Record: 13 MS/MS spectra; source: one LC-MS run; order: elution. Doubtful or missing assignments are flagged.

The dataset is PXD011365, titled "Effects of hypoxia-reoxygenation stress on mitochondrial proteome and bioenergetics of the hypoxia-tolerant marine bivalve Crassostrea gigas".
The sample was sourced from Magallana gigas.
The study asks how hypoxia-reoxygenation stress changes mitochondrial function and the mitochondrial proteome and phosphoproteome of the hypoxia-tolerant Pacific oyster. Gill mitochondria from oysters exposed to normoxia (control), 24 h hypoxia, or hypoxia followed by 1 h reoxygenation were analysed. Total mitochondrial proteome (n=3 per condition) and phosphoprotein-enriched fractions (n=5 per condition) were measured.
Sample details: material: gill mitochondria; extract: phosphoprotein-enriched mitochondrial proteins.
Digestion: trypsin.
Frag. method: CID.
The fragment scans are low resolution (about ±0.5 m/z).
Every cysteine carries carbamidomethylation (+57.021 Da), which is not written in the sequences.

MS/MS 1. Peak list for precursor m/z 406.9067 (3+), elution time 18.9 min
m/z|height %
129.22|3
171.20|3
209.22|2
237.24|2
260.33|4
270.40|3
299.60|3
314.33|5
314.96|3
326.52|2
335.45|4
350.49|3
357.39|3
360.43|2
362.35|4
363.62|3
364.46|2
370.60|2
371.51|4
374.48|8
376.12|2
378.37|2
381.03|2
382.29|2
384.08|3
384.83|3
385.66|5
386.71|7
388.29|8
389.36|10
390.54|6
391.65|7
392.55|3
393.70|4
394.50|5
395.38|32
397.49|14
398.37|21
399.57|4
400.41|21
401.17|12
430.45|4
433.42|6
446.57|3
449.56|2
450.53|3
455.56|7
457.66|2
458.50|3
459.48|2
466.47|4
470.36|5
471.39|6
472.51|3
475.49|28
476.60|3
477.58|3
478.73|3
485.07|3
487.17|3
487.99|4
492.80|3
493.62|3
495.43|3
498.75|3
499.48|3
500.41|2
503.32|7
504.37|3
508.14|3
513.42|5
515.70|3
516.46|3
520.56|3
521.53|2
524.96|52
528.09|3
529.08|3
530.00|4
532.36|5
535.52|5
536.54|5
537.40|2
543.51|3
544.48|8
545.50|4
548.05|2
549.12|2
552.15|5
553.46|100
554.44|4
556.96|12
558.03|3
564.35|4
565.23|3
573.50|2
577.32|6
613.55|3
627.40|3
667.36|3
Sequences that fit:
1. LGVSQTTVASKK (confidence 0.85)
Modified residues: none
Chemical formula: C52H95N15O18
Matched intensity: 31%
Annotation:
171.20: b2+
475.49: y9++
524.96: y10++
532.36: y5+
544.48: y11-H2O++
553.46: y11++

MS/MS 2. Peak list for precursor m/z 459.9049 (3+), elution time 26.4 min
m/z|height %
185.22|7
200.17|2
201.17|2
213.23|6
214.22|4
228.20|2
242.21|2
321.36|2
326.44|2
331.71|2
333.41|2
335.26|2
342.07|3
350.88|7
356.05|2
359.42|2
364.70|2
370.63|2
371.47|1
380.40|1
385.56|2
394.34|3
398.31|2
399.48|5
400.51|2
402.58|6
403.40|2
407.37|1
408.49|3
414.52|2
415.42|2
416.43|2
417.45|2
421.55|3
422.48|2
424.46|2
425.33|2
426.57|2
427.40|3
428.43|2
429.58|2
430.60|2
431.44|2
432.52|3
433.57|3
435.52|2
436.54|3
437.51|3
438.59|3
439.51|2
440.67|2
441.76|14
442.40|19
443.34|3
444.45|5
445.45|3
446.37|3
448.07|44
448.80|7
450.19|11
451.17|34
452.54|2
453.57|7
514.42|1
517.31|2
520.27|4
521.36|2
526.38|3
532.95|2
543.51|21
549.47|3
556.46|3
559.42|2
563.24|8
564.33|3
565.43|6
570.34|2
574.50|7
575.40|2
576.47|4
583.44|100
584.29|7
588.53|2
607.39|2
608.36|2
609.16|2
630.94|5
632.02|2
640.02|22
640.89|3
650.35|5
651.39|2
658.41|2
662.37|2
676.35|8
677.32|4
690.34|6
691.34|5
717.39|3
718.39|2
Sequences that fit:
1. VLTHNYSTEVSK (confidence 0.80)
Annotation:
213.23: b2+
450.19: b8-NH3++ or b8-H2O++
451.17: b4+
563.24: y5+
564.33: y5+ M+1
565.43: b5+
583.44: y10++
640.02: y11++
650.35: y6+
651.39: y6+ M+1

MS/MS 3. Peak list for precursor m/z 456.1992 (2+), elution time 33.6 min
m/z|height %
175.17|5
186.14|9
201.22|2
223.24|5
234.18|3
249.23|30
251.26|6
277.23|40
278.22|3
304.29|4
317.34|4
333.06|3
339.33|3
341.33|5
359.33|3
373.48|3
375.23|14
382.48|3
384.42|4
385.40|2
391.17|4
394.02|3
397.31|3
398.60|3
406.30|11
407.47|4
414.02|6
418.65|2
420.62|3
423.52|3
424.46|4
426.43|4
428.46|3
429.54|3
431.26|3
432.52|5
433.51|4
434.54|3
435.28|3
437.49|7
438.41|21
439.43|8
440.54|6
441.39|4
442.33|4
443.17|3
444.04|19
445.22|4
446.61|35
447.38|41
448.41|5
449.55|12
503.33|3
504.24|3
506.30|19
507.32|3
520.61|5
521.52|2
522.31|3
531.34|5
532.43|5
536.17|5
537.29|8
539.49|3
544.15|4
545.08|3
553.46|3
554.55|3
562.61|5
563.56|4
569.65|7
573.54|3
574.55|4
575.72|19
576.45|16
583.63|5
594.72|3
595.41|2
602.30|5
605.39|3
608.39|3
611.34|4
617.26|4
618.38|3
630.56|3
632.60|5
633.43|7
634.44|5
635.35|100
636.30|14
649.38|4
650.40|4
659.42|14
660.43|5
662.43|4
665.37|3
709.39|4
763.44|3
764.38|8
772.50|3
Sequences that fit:
1. FEEMAER (confidence 0.85)
Modified residues: none
Chemical formula: C38H58N10O14S
Matched intensity: 40%
Annotation:
175.17: y1+
249.23: a2+
277.23: b2+
304.29: y2+
375.23: y3+
406.30: b3+
447.38: precursor-H2O++
506.30: y4+
507.32: y4+ M+1
537.29: b4+
608.39: b5+
635.35: y5+
636.30: y5+ M+1
764.38: y6+

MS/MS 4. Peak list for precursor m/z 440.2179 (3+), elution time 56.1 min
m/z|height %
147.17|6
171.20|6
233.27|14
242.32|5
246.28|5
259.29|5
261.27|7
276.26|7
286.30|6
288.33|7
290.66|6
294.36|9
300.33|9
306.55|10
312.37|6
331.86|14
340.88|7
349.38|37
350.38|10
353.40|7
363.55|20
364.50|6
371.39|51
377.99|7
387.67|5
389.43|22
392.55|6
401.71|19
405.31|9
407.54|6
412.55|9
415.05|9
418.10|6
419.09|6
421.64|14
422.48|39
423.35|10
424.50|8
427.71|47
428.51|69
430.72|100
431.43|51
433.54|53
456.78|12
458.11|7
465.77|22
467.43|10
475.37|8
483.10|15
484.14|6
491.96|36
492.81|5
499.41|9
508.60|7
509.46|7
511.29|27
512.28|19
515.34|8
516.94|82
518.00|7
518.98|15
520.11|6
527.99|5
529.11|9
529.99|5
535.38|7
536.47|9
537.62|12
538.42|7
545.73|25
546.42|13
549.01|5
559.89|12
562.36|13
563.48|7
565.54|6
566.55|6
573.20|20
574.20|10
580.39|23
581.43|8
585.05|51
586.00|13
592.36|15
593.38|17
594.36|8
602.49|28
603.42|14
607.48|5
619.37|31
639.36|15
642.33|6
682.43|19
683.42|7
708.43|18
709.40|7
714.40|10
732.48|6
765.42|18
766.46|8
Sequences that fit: no peptide assigned

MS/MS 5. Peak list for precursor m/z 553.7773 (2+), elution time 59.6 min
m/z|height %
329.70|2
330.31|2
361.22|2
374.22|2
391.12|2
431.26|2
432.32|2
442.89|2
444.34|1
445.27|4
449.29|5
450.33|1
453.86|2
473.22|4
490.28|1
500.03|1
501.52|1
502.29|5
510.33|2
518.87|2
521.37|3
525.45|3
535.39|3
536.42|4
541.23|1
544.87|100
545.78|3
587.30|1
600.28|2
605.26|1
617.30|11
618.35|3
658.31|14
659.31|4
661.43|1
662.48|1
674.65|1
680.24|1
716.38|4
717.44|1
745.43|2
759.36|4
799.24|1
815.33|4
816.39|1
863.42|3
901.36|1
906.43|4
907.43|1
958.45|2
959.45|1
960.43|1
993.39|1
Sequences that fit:
1. QDFVDNIQK (confidence 0.85)
Modified residues: none
Chemical formula: C48H75N13O17
Matched intensity: 57%
Annotation:
473.22: b4-NH3+
502.29: y4+
544.87: precursor-H2O++
617.30: y5+
618.35: y5+ M+1
716.38: y6+
717.44: y6+ M+1
815.33: b7-NH3+
816.39: b7-NH3+ M+1
863.42: y7+

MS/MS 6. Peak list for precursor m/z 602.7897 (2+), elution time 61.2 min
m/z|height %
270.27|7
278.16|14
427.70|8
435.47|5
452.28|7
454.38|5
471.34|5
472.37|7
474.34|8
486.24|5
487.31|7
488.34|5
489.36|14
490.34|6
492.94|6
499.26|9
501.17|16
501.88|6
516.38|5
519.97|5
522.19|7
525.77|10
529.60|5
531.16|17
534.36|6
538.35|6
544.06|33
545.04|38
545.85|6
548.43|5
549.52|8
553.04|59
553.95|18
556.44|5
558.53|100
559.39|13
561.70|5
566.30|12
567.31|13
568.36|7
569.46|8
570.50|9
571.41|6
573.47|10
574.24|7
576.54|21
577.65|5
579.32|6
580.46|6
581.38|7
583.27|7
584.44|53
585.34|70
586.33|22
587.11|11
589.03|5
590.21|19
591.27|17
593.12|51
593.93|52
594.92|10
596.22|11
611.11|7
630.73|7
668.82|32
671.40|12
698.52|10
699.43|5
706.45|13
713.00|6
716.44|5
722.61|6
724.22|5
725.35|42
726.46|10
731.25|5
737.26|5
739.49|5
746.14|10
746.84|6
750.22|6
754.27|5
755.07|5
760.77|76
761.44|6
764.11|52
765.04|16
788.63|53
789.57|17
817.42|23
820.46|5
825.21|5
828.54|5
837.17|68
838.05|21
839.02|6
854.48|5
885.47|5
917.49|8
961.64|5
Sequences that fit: none found

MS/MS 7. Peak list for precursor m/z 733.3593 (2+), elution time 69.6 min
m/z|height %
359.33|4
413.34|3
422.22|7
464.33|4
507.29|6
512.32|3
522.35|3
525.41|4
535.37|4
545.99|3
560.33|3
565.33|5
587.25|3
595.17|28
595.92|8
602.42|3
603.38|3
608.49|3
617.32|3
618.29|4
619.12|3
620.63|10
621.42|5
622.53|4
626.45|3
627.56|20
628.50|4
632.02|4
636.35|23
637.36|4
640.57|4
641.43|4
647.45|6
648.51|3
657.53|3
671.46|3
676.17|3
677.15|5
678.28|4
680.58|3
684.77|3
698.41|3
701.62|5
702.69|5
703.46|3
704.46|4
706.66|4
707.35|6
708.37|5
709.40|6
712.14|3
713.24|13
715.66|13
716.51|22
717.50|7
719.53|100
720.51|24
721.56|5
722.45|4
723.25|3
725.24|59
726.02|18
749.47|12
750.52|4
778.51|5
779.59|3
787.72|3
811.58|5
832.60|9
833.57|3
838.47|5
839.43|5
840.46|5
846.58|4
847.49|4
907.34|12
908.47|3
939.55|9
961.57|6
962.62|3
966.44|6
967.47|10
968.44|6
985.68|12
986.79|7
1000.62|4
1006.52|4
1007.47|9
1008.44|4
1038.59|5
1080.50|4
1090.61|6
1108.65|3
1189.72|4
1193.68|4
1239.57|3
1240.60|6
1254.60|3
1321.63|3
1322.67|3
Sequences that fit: not identified

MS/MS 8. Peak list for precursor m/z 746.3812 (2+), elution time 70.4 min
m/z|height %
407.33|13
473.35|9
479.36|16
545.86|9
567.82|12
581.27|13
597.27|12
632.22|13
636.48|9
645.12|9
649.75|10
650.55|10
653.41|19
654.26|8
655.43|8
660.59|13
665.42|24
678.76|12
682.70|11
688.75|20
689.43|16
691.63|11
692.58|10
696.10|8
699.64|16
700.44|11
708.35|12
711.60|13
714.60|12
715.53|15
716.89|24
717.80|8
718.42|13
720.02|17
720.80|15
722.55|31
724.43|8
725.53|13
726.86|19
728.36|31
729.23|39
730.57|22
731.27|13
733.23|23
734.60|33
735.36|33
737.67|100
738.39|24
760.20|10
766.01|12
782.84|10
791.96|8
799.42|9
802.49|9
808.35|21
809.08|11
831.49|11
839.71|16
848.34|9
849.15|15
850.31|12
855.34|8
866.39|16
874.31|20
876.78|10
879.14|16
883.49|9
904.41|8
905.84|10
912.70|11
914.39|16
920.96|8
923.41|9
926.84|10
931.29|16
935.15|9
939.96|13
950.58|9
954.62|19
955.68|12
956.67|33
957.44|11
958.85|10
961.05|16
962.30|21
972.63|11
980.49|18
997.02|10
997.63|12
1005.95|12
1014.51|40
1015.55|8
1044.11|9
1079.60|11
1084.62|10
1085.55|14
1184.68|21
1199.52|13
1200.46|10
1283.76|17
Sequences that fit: unassigned

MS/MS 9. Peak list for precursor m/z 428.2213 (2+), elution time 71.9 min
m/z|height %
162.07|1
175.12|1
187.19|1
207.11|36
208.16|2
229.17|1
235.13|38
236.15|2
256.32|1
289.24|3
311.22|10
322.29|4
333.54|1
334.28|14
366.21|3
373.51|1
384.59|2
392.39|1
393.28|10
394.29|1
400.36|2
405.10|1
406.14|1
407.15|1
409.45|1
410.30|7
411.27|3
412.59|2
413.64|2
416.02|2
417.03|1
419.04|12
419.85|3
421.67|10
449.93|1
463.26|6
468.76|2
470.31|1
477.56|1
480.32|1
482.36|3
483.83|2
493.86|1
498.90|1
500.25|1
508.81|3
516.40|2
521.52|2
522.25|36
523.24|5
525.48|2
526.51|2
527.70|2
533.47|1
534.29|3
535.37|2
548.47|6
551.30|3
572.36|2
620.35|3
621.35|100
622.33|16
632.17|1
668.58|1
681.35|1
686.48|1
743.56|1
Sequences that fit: unknown

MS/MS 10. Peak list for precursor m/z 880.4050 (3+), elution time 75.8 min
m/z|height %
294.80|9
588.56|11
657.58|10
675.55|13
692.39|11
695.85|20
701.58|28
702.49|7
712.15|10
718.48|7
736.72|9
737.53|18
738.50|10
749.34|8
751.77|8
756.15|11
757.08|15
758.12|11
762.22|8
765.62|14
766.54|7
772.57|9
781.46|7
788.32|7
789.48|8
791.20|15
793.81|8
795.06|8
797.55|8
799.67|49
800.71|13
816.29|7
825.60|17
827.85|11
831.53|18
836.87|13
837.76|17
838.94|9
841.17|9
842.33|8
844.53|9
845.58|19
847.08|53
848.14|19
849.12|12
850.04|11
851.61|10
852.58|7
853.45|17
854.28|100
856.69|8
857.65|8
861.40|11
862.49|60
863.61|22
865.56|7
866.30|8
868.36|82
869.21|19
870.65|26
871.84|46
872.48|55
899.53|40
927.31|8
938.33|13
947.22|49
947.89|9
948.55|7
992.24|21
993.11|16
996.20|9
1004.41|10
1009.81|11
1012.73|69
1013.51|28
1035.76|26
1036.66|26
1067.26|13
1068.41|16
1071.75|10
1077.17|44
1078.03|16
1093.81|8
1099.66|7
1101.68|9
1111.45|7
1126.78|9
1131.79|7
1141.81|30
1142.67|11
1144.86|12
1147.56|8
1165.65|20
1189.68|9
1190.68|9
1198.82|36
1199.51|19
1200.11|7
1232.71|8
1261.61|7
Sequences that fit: unknown

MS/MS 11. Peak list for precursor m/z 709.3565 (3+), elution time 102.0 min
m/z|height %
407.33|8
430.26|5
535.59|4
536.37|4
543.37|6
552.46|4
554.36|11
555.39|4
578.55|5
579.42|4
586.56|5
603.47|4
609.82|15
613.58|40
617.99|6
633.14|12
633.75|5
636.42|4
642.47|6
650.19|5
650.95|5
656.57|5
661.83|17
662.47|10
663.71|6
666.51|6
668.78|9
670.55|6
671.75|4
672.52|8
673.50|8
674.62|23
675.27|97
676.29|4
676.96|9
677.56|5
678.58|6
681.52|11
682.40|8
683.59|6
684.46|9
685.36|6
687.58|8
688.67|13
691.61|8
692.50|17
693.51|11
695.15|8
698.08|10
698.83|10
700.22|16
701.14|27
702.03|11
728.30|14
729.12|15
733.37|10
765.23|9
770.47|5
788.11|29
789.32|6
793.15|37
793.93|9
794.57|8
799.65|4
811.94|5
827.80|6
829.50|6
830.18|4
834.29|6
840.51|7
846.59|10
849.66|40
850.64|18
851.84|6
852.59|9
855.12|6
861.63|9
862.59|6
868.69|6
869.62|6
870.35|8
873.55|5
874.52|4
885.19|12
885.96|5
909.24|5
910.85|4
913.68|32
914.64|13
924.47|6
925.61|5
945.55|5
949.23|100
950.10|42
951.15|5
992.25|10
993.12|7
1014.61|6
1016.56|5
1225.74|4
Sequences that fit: not identified

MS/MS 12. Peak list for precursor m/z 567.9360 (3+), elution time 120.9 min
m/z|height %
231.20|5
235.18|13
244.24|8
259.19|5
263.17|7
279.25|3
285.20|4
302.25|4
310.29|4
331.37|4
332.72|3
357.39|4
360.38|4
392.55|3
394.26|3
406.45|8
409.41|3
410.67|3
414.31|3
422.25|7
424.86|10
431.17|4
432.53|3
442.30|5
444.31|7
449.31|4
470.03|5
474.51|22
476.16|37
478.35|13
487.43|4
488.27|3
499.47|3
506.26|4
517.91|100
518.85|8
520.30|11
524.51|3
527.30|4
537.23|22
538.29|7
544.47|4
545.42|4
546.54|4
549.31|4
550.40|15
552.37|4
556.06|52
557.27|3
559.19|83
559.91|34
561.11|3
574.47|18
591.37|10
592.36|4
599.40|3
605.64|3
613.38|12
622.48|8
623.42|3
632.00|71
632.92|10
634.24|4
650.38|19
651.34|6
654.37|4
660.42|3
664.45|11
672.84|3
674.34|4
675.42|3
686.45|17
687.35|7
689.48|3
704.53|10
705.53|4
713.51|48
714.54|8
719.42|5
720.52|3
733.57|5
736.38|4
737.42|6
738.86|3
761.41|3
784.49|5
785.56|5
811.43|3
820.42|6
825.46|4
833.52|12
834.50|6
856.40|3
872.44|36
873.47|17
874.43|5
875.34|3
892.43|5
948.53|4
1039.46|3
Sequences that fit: unidentified

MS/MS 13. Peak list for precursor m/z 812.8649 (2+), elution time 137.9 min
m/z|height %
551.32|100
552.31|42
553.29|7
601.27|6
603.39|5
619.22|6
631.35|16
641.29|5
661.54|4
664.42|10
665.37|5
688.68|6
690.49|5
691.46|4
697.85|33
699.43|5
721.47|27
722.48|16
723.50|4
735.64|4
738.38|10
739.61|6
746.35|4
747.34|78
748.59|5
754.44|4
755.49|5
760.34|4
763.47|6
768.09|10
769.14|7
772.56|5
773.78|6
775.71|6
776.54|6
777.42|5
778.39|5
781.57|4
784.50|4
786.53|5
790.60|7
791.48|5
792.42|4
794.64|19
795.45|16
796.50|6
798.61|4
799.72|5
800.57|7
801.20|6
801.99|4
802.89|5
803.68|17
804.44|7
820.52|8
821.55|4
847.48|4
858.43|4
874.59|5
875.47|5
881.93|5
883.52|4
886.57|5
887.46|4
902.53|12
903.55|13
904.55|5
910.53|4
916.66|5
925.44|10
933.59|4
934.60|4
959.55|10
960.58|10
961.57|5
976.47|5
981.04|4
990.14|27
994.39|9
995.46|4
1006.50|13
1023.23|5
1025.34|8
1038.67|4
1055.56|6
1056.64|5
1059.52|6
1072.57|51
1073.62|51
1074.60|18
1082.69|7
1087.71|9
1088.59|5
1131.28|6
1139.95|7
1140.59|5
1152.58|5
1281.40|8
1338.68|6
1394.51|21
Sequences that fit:
1. DGSETEGPSYEELVL (confidence 0.35)
Annotation:
601.27: b6-H2O+
619.22: b6+
803.68: precursor-H2O++
1006.50: y9+
1281.40: b12+
1394.51: b13+